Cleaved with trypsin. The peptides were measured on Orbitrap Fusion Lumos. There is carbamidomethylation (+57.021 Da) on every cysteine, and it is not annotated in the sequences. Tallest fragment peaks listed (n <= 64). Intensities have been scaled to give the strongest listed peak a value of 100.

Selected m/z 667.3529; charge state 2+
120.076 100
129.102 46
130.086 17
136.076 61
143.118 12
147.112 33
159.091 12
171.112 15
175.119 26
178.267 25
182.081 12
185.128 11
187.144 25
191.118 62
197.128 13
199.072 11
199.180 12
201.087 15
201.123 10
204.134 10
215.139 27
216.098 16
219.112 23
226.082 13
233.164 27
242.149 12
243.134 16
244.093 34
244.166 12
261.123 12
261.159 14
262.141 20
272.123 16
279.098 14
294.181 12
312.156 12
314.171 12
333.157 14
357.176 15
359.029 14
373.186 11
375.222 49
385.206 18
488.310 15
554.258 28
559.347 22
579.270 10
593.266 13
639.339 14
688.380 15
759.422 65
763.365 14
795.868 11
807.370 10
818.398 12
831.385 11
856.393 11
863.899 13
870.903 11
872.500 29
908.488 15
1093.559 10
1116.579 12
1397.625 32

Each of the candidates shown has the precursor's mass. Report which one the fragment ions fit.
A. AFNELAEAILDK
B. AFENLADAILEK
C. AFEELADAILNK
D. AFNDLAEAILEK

AFNELAEAILDK, choice A. Matched ions (b and y): 10 for A, 5 for B, 3 for C and 3 for D.

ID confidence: 0.99
Matched peaks: y1-H2O 129.102; y1-NH3 130.086; y1 147.112; a2 191.118; b2 219.112; y2 262.141; int AEA 272.123; int ELA 314.171; b3 333.157; int NEL 357.176; y3 375.222; int LAEA 385.206; y4 488.310; y5 559.347; y6 688.380; y7 759.422; y8 872.500